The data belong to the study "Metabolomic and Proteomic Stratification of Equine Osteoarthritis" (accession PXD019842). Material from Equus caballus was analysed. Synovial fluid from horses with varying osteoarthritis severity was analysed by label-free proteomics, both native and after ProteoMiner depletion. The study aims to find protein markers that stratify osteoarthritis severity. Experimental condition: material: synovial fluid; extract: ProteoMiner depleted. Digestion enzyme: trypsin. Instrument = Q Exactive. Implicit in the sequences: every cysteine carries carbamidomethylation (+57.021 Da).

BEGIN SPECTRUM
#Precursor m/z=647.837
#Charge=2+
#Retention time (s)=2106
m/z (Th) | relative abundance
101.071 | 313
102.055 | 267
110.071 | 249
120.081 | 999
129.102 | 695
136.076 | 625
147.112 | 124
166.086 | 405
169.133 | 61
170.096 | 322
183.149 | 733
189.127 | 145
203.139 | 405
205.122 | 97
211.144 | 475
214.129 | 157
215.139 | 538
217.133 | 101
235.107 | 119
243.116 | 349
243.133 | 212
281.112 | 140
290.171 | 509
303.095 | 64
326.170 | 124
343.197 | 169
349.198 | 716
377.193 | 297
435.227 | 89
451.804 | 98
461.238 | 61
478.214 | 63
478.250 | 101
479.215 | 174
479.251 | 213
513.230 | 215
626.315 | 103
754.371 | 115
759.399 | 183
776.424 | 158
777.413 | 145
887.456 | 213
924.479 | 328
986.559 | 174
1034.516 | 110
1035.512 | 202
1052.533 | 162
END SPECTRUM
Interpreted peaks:
101.07,Imm-Q
102.06,Imm-E
120.08,Imm-F
166.09,y1
215.14,a2
243.13,b2
303.10,y2
343.20,a3
461.24,LPLD(+21.98) internal
513.23,y4
626.32,y5
754.37,y6
924.48,y8
1035.51,y9-NH3
1052.53,y9
First choice: LEQGIQLPLDF and a sodium ion in place of a proton (+21.982 Da), position not fixed by the fragments
Confidence: 90%
Species: Equus caballus
Measured neutral mass: 1293.659 Da